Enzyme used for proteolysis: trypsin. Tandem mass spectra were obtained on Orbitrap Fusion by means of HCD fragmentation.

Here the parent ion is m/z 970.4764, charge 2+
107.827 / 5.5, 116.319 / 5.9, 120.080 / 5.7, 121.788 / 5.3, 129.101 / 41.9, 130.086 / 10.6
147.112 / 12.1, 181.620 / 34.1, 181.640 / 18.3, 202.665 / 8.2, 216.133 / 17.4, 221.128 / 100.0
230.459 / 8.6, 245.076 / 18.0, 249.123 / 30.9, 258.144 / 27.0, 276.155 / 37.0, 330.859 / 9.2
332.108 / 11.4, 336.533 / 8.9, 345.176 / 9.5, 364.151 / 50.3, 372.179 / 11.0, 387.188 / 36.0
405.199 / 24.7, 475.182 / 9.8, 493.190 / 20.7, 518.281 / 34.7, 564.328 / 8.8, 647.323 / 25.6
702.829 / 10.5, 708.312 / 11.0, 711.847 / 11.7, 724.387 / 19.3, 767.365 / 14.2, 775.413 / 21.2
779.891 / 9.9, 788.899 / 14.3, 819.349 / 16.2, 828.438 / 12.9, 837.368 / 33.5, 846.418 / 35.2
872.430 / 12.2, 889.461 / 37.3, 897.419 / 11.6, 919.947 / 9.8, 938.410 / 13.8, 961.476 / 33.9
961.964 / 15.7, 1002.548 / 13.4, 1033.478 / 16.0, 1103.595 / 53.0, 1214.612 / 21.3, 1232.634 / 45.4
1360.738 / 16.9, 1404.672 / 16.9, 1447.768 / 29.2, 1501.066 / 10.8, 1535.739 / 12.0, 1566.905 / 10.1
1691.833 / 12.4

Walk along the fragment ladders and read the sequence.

For precursor m/z 970.4764 and charge 2+: neutral mass 1938.938 Da.

y ladder (C-terminus first), start = water + proton (19.018):
y1 147.112: +128.094 = K
y2 276.155: +129.043 = E
y3 405.199: +129.044 = E
y4 518.281: +113.082 = L/I
y5 647.323: +129.042 = E
y6 775.413: +128.090 = K
y7 889.461: +114.048 = N
y8 1002.548: +113.087 = L/I
y9 1103.595: +101.047 = T
y10 1232.634: +129.039 = E
y11 1360.738: +128.104 = K
y12 1447.768: +87.030 = S
y14 1691.833: +244.065 = tentatively D + E, order unknown
Gap from the last y ion to MH+: 248.11 = tentatively F + T, order unknown

The b ladder begins at 1.007 (a proton) and is read from the N-terminus:
b2 249.123: +248.116 = tentatively F + T, order unknown
b3 364.151: +115.028 = D
b4 493.190: +129.039 = E
b6 708.312: +215.122 = tentatively K + S, order unknown
b7 837.368: +129.056 = E
b8 938.410: +101.042 = T
b? 1535.739: +597.329 = a gap of unknown composition
Step from the final b ion to the whole peptide (MH+ - H2O): 386.20 = a gap of unknown composition

Partial sequence: [gap 248.116]DESKETLNKELEEK. L = Leu or Ile.

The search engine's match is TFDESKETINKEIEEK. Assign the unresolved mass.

248.116: TF, 248.116 by calculation
Total: 1938.942 Da calculated, 1938.938 Da from the precursor.

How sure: confident
Labelled peaks: imm F = 120.080; y1-H2O = 129.101; y1-NH3 = 130.086; y1 = 147.112; SK internal = 216.133; a2 = 221.128; DE internal = 245.076; b2 = 249.123; y2-H2O = 258.144; y2 = 276.155; DES internal = 332.108; ESK internal = 345.176; b3 = 364.151; EIE internal = 372.179; y3-H2O = 387.188; y3 = 405.199; b4-H2O = 475.182; b4 = 493.190; y4 = 518.281; y5 = 647.323; b12-H2O^2+ = 702.829; b6 = 708.312; b12^2+ = 711.847; y12^2+ = 724.387; y6 = 775.413; y13-H2O^2+ = 779.891; y13^2+ = 788.899; b7-H2O = 819.349; b7 = 837.368; y14^2+ = 846.418; y7-NH3 = 872.430; y7 = 889.461; b15^2+ = 897.419; y15^2+ = 919.947; b8 = 938.410; prec-H2O^2+ = 961.476; prec-NH3^2+ = 961.964; y8 = 1002.548; b9-H2O = 1033.478; y9 = 1103.595; y10-H2O = 1214.612; y10 = 1232.634; y11 = 1360.738; b12-H2O = 1404.672; y12 = 1447.768; b13 = 1535.739; y14 = 1691.833